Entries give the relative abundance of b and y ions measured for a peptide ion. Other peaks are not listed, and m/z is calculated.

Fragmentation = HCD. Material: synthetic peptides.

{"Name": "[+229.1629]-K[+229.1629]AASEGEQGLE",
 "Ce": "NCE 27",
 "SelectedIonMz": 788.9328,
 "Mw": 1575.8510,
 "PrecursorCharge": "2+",
 "peakList": [[148.060, 4, "y(1)"], [261.145, 3, "y(2)"], [318.166, 1, "y(3)"], [446.225, 5, "y(4)"], [473.292, 10, "b(5)^2"], [501.803, 2, "b(6)^2"], [566.324, 18, "b(7)^2"], [587.428, 4, "b(1)"], [630.353, 52, "b(8)^2"], [632.289, 2, "y(6)"], [658.465, 2, "b(2)"], [658.864, 77, "b(9)^2"], [715.406, 100, "b(10)^2"], [729.502, 4, "b(3)"], [816.534, 2, "b(4)"], [848.363, 1, "y(8)"], [945.577, 5, "b(5)"], [1002.598, 1, "b(6)"], [1131.641, 8, "b(7)"], [1259.700, 3, "b(8)"], [1316.721, 2, "b(9)"]]}

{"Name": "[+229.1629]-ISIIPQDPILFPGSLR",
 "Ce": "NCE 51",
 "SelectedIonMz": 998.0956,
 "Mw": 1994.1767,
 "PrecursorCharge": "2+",
 "peakList": [[175.119, 21, "y(1)"], [288.203, 3, "y(2)"], [343.254, 60, "b(1)"], [375.235, 2, "y(3)"], [430.286, 100, "b(2)"], [432.257, 1, "y(4)"], [529.309, 10, "y(5)"], [543.370, 22, "b(3)"], [656.454, 10, "b(4)"], [676.378, 2, "y(6)"], [789.462, 1, "y(7)"], [996.593, 1, "b(7)"], [999.599, 8, "y(9)"]]}

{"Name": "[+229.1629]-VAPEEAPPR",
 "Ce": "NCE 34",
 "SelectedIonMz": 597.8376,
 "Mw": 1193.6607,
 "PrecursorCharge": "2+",
 "peakList": [[175.119, 12, "y(1)"], [272.172, 5, "y(2)"], [329.239, 60, "b(1)"], [369.224, 26, "y(3)"], [398.203, 2, "y(7)^2"], [400.276, 63, "b(2)"], [440.262, 100, "y(4)"], [569.304, 27, "y(5)"], [626.371, 26, "b(4)"], [698.347, 2, "y(6)"], [755.414, 70, "b(5)"], [795.400, 45, "y(7)"], [826.451, 61, "b(6)"], [866.437, 50, "y(8)"], [923.504, 3, "b(7)"]]}

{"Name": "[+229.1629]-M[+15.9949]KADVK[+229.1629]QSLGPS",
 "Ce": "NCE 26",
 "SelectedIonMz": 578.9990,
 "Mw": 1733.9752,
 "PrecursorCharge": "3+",
 "peakList": [[203.103, 48, "y(2)"], [260.124, 31, "y(3)"], [346.186, 4, "b(4)^2"], [373.208, 4, "y(4)"], [460.240, 4, "y(5)"], [505.301, 4, "b(2)"], [574.349, 27, "b(6)^2"], [588.299, 4, "y(6)"], [638.378, 21, "b(7)^2"], [681.894, 31, "b(8)^2"], [691.365, 4, "b(4)"], [738.436, 98, "b(9)^2"], [766.947, 100, "b(10)^2"], [945.557, 4, "y(7)"]]}

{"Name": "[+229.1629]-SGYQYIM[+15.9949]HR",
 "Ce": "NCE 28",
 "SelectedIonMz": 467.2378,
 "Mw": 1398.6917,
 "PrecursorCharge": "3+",
 "peakList": [[156.593, 3, "y(2)^2"], [175.119, 18, "y(1)"], [230.110, 6, "y(3)^2"], [286.652, 20, "y(4)^2"], [312.178, 26, "y(2)"], [317.202, 2, "b(1)"], [368.184, 25, "y(5)^2"], [374.224, 50, "b(2)"], [432.213, 5, "y(6)^2"], [459.213, 81, "y(3)"], [537.287, 100, "b(3)"], [572.297, 64, "y(4)"], [613.297, 2, "b(8)^2"], [665.346, 88, "b(4)"], [735.361, 56, "y(5)"], [828.409, 38, "b(5)"], [863.419, 2, "y(6)"], [941.493, 3, "b(6)"], [1088.528, 1, "b(7)"]]}